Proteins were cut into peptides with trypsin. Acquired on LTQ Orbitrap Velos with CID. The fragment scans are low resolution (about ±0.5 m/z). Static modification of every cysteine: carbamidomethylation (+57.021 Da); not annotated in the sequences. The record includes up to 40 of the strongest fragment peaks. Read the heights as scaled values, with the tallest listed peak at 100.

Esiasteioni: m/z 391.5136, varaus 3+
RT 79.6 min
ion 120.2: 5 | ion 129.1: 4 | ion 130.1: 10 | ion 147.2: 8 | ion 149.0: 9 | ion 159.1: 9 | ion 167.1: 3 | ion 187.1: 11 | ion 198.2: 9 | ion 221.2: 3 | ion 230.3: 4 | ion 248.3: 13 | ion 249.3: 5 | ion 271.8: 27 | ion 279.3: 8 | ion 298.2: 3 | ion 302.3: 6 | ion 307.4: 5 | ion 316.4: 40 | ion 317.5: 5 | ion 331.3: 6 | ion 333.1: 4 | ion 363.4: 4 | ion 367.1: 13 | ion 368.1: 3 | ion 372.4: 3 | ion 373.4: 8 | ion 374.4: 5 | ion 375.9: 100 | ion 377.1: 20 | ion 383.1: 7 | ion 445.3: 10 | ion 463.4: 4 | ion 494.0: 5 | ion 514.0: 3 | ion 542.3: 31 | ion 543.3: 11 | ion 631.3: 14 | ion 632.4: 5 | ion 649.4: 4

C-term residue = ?
K (lysine).

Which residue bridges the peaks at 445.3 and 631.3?
The gap equals 186.0 and corresponds to tryptophan (W), which has a residue mass of 186.1.

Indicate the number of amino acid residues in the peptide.
Number of residues: 9.

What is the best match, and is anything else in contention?
DAEEWFFTK (very high)

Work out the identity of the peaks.
316.4 b5 2+, 542.3 y4, 271.8 y4 2+, 631.3 b5, 248.3 y2, 187.1 b2, 543.3 y4 13C, 130.1 y1-NH3, 445.3 b4, 198.2 y3 2+, 147.2 y1, 120.2 imm. F, 494.0 y7 2+, 632.4 b5 13C, 463.4 b7 2+, 129.1 y1-H2O, 298.2 b3-H2O

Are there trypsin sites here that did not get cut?
No.